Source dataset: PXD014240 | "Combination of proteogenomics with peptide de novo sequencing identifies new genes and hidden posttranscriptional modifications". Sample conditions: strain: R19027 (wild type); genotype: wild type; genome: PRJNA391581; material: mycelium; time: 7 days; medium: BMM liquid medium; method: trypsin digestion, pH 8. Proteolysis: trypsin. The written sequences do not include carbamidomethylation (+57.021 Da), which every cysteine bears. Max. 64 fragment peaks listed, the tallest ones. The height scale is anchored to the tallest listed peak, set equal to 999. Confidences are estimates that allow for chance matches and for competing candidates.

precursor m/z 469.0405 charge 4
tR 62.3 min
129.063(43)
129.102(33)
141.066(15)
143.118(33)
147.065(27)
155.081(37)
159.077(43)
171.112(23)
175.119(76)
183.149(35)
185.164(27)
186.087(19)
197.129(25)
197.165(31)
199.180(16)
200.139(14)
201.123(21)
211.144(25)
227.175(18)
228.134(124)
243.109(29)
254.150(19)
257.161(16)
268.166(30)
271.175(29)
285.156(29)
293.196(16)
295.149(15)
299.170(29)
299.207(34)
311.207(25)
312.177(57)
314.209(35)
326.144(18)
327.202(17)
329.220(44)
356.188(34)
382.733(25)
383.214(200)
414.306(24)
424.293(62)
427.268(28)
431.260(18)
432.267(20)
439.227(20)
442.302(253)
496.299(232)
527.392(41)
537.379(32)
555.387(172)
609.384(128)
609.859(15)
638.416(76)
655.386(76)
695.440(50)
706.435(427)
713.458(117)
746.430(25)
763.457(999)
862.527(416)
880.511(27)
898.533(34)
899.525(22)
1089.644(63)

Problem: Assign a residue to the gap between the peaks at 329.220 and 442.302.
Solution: The residue mass of leucine or isoleucine (L/I) is 113.084, which matches the gap of 113.082.

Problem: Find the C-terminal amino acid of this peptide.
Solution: R = arginine.

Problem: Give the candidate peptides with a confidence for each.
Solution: KSILITGAGGLVGPLLAHR (confidence 0.99)

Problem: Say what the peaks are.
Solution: 141.066: internal TG-H2O | 143.118: internal GL-CO | 155.081: internal GP | 159.077: internal TG | 171.112: internal GL | 175.119: y1 | 183.149: internal PL-CO | 186.087: internal GAG | 199.180: internal IL-CO | 201.123: internal SI | 211.144: internal PL | 227.175: internal IL | 228.134: internal GGL | 243.109: internal GAGG | 254.150: internal VGP | 268.166: internal GPL | 295.149: y2-NH3 | 299.170: internal AGGL | 311.207: b3-H2O | 312.177: y2 | 314.209: internal SIL | 327.202: internal GGLV | 329.220: b3 | 383.214: y3 | 414.306: a4 | 424.293: b4-H2O | 442.302: b4 | 496.299: y4 | 527.392: a5 | 537.379: b5-H2O | 555.387: b5 | 609.384: y5 | 638.416: b6-H2O | 695.440: b7-H2O | 706.435: y6 | 713.458: b7 | 746.430: y7-NH3 | 763.457: y7 | 862.527: y8 | 898.533: b10 | 1089.644: y11

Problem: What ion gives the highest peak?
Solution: The ion at m/z 763.457 is y7, corresponding to the last 7 residues (GPLLAHR), charge 1+.